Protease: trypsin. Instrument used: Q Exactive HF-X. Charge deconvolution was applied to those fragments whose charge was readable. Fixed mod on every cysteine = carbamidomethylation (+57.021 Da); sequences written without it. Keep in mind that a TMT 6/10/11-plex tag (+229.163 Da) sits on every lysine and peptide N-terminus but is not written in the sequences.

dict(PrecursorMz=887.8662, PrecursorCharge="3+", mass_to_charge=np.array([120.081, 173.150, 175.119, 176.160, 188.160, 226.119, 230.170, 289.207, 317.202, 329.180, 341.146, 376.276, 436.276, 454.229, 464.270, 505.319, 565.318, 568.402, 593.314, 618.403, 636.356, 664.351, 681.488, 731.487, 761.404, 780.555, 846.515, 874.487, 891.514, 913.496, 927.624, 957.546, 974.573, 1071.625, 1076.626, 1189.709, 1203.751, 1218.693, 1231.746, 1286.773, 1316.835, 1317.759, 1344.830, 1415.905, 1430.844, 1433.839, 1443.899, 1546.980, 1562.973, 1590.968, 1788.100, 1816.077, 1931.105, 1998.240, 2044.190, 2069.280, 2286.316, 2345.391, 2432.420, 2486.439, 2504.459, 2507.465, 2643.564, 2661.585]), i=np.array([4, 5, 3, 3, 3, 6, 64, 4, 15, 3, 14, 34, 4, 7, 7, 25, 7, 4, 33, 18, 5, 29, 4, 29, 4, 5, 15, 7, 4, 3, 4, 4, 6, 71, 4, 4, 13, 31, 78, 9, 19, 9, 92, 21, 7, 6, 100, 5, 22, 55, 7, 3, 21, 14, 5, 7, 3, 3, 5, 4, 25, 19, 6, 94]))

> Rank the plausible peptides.
SFEAPIKLVFPQDLLEK (confidence 0.99)

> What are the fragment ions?
120.081  immonium F
226.119  int. PQ
230.170  whole tag
289.207  a_1
317.202  b_1
341.146  int. PQD
376.276  y_1
436.276  a_2
454.229  int. PQDL
464.270  b_2
505.319  y_2
565.318  a_3
568.402  int. PIK
593.314  b_3
618.403  y_3
636.356  a_4
664.351  b_4
681.488  int. PIKL
731.487  y_4
761.404  b_5
780.555  int. PIKLV
846.515  y_5
874.487  b_6
927.624  int. PIKLVF
957.546  y_6-NH3
974.573  y_6
1071.625  y_7
1203.751  a_7
1218.693  y_8
1231.746  b_7
1316.835  a_8
1317.759  y_9
1344.830  b_8
1415.905  a_9
1430.844  y_10
1443.899  b_9
1562.973  a_10
1590.968  b_10
1788.100  y_11
1816.077  b_12
1931.105  b_13
1998.240  y_13
2044.190  b_14
2069.280  y_14
2286.316  b_16
2345.391  y_16
2661.585  precursor

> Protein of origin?
Signal peptide peptidase (HM13, Q8TCT9), residues 235 to 251.

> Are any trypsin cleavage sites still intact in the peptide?
1 found, after K7.